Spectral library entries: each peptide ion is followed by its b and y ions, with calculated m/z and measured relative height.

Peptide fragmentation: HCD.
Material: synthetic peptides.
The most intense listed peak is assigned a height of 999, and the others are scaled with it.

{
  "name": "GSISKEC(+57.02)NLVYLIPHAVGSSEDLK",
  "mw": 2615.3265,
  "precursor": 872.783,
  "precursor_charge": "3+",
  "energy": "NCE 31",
  "ions": [[145.061, 15, "b2"], [147.113, 137, "y1"], [258.145, 53, "b3"], [260.197, 309, "y2"], [345.177, 94, "b4"], [375.224, 42, "y3"], [473.272, 24, "b5"], [495.240, 172, "b9²⁺"], [521.762, 174, "y10²⁺"], [544.774, 166, "b10²⁺"], [570.288, 641, "y11²⁺"], [591.298, 25, "y5"], [602.314, 75, "b6"], [626.306, 154, "b11²⁺"], [678.330, 28, "y6"], [682.848, 58, "b12²⁺"], [735.352, 187, "y7"], [762.345, 36, "b7"], [764.904, 35, "y14²⁺"], [834.420, 194, "y8"], [856.445, 28, "b15²⁺"], [876.388, 66, "b8"], [905.457, 275, "y9"], [928.002, 25, "y17²⁺"], [989.472, 143, "b9"], [1008.017, 36, "y18²⁺"], [1042.516, 147, "y10"], [1072.538, 54, "y19²⁺"], [1088.541, 212, "b10"], [1121.562, 66, "b21²⁺"], [1136.586, 42, "y20²⁺"], [1139.569, 999, "y11"], [1179.076, 65, "b22²⁺"], [1180.102, 48, "y21²⁺"], [1251.604, 120, "b11"], [1252.653, 170, "y12"], [1364.688, 151, "b12"], [1477.772, 127, "b13"], [1528.801, 55, "y14"]]
}

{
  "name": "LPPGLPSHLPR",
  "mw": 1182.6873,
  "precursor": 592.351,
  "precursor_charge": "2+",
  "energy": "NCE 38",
  "ions": [[175.119, 519, "y1"], [211.144, 157, "b2"], [272.172, 119, "y2"], [353.703, 85, "y6²⁺"], [365.218, 88, "b4"], [385.256, 28, "y3"], [487.283, 293, "y9²⁺"], [522.315, 24, "y4"], [535.809, 485, "y10²⁺"], [609.347, 21, "y5"], [706.399, 556, "y6"], [876.505, 157, "y8"], [973.558, 999, "y9"]]
}

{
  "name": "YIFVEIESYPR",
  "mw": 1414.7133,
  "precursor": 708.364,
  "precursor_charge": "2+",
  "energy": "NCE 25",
  "ions": [[272.172, 215, "y2"], [277.155, 843, "b2"], [424.223, 295, "b3"], [522.267, 170, "y4"], [570.290, 211, "y9²⁺"], [651.310, 601, "y5"], [764.394, 499, "y6"], [893.436, 796, "y7"], [992.505, 430, "y8"], [1139.573, 999, "y9"]]
}

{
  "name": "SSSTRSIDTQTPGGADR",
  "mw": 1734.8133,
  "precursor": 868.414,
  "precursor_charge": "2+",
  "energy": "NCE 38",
  "ions": [[175.071, 48, "b2"], [175.119, 638, "y1"], [290.146, 29, "y2"], [361.183, 26, "y3"], [418.204, 38, "y4"], [475.226, 63, "y5"], [519.252, 129, "b5"], [572.279, 422, "y6"], [606.284, 65, "b6"], [673.326, 111, "y7"], [687.342, 8, "y13²⁺"], [719.368, 45, "b7"], [737.866, 33, "y14²⁺"], [781.358, 29, "b16²⁺"], [781.382, 29, "y15²⁺"], [801.385, 69, "y8"], [824.898, 16, "y16²⁺"], [834.395, 999, "b8"], [902.433, 896, "y9"], [935.443, 58, "b9"], [1017.460, 220, "y10"], [1063.501, 84, "b10"], [1130.544, 103, "y11"], [1164.549, 147, "b11"], [1217.576, 255, "y12"], [1318.623, 26, "b13"], [1375.645, 21, "b14"], [1561.709, 133, "b16"]]
}

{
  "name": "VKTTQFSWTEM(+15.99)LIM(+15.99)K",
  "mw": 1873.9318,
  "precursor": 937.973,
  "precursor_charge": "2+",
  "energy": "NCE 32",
  "ions": [[147.113, 200, "y1"], [228.171, 926, "b2"], [294.148, 999, "y2"], [329.218, 481, "b3"], [407.232, 329, "y3"], [558.325, 284, "b5"], [705.393, 282, "b6"], [796.394, 213, "y6"], [897.442, 462, "y7"], [1170.553, 610, "y9"], [1208.595, 232, "b10"], [1317.622, 278, "y10"], [1445.680, 190, "y11"], [1468.714, 186, "b12"]]
}

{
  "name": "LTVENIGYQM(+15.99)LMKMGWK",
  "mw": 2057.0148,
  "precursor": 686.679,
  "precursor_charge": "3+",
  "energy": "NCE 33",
  "ions": [[147.113, 999, "y1"], [215.139, 907, "b2"], [261.131, 107, "y4²⁺"], [390.214, 519, "y3"], [521.254, 411, "y4"], [649.349, 436, "y5"], [666.319, 137, "y10²⁺"], [694.830, 974, "y11²⁺"], [751.372, 425, "y12²⁺"], [780.390, 457, "y6"], [808.393, 329, "y13²⁺"], [872.915, 480, "y14²⁺"], [890.462, 395, "b8"], [893.474, 534, "y7"], [922.449, 524, "y15²⁺"], [1040.509, 325, "y8"], [1168.568, 195, "y9"], [1388.652, 388, "y11"]]
}

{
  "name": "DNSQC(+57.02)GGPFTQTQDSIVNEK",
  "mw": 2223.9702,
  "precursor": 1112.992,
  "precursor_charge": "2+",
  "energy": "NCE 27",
  "ions": [[390.198, 950, "y3"], [489.267, 887, "y4"], [605.198, 171, "b5"], [689.383, 155, "y6"], [890.912, 179, "y16²⁺"], [932.468, 179, "y8"], [954.941, 197, "y17²⁺"], [998.457, 157, "y18²⁺"], [1033.516, 721, "y9"], [1064.410, 166, "b10"], [1161.575, 295, "y10"], [1262.622, 651, "y11"], [1506.743, 999, "y13"], [1563.765, 466, "y14"], [1620.786, 759, "y15"], [1780.817, 255, "y16"]]
}